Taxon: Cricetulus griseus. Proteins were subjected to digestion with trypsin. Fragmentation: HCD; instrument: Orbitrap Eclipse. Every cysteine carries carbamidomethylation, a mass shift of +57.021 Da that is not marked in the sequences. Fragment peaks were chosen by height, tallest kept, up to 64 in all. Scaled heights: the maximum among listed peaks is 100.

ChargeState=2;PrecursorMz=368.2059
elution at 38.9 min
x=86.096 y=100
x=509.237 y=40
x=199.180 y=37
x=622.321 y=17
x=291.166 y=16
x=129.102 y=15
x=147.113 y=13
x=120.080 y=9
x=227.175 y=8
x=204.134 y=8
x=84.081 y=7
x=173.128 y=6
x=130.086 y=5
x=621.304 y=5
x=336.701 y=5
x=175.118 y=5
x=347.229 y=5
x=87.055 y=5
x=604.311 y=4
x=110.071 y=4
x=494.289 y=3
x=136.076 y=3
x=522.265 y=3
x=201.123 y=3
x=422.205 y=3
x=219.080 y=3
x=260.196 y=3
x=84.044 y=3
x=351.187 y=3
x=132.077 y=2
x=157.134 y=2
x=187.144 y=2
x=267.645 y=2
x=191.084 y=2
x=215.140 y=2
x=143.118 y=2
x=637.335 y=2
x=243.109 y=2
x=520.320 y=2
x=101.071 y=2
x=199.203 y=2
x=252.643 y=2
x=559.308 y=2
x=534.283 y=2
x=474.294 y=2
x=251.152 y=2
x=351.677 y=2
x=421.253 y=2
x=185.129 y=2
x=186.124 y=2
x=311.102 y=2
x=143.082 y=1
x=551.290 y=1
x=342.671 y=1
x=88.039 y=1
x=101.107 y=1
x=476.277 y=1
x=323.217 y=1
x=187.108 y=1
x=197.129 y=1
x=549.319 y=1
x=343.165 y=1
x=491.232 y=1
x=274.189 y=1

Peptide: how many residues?
7 residues in total.

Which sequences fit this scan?
1. LLSMSGK - 99%

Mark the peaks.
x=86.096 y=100 [imm(L/I)]
x=509.237 y=40 [y5]
x=199.180 y=37 [a2]
x=622.321 y=17 [y6]
x=291.166 y=16 [y3]
x=129.102 y=15 [y1-18]
x=147.113 y=13 [y1]
x=120.080 y=9 [unknown]
x=227.175 y=8 [b2]
x=204.134 y=8 [y2]
x=84.081 y=7 [imm(K-17)]
x=173.128 y=6 [internal-LS-28]
x=130.086 y=5 [y1-17]
x=621.304 y=5 [unknown]
x=336.701 y=5 [unknown]
x=175.118 y=5 [unknown]
x=347.229 y=5 [unknown]
x=87.055 y=5 [unknown]
x=604.311 y=4 [y6-18]
x=110.071 y=4 [unknown]
x=494.289 y=3 [unknown]
x=136.076 y=3 [unknown]
x=522.265 y=3 [unknown]
x=201.123 y=3 [internal-LS]
x=422.205 y=3 [y4]
x=219.080 y=3 [internal-SM]
x=260.196 y=3 [unknown]
x=84.044 y=3 [unknown]
x=351.187 y=3 [unknown]
x=132.077 y=2 [unknown]
x=157.134 y=2 [unknown]
x=187.144 y=2 [unknown]
x=267.645 y=2 [unknown]
x=191.084 y=2 [internal-SM-28]
x=215.140 y=2 [unknown]
x=143.118 y=2 [unknown]
x=637.335 y=2 [unknown]
x=243.109 y=2 [unknown]
x=520.320 y=2 [unknown]
x=101.071 y=2 [unknown]
x=199.203 y=2 [unknown]
x=252.643 y=2 [unknown]
x=559.308 y=2 [unknown]
x=534.283 y=2 [unknown]
x=474.294 y=2 [unknown]
x=251.152 y=2 [unknown]
x=351.677 y=2 [unknown]
x=421.253 y=2 [unknown]
x=185.129 y=2 [unknown]
x=186.124 y=2 [y2-18]
x=311.102 y=2 [unknown]
x=143.082 y=1 [unknown]
x=551.290 y=1 [unknown]
x=342.671 y=1 [unknown]
x=88.039 y=1 [unknown]
x=101.107 y=1 [imm(K)]
x=476.277 y=1 [unknown]
x=323.217 y=1 [unknown]
x=187.108 y=1 [y2-17]
x=197.129 y=1 [unknown]
x=549.319 y=1 [unknown]
x=343.165 y=1 [unknown]
x=491.232 y=1 [y5-18]
x=274.189 y=1 [unknown]

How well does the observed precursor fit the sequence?
Expected m/z 368.2071; deviation -3.3 ppm.

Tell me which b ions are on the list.
b2.